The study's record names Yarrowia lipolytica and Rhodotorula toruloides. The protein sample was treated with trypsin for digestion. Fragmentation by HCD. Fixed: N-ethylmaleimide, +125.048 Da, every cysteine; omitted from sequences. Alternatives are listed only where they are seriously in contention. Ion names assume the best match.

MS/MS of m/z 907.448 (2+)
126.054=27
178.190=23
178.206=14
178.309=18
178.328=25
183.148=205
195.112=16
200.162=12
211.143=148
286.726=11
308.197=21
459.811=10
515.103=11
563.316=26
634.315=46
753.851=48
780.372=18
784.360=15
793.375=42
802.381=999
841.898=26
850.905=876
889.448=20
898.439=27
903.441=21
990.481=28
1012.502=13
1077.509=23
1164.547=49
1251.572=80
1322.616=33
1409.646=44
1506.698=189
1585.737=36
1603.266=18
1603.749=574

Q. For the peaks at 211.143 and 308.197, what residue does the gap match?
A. The difference is 97.054, which corresponds to proline (P), residue mass 97.053.

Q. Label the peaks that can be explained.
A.
| m/z | ion |
|---|---|
| 802.38 | y17++ |
| 850.91 | y18++ |
| 1603.75 | y17 |
| 183.15 | a2 |
| 1506.70 | y16 |
| 211.14 | b2 |
| 1251.57 | y13 |
| 1164.55 | y12 |
| 753.85 | y16++ |
| 634.32 | y6 |
| 1409.65 | y15 |
| 793.38 | y17-H2O++ |
| 1585.74 | y17-H2O |
| 1322.62 | y14 |
| 990.48 | y10 |
| 898.44 | p-H2O++ |
| 841.90 | y18-H2O++ |
| 563.32 | b6 |
| 1077.51 | y11 |
| 903.44 | y9 |
| 308.20 | b3 |
| 195.11 | internal-PP |
| 1012.50 | b11 |

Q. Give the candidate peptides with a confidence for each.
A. LPPPSASSSSTPAPTSSSR
Reliability: firm

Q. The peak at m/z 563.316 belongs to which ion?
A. The ion b6 accounts for m/z 563.316: the first 6 residues (LPPPSA), charge 1+.

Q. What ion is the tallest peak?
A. The peak at m/z 802.381 is assigned to y17++, which represents the last 17 residues (PPSASSSSTPAPTSSSR), charge 2+.

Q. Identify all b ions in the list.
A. b2, b3, b6 and b11.

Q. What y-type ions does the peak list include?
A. y6, y9, y10, y11, y12, y13, y14, y15, y16, y17 and y18.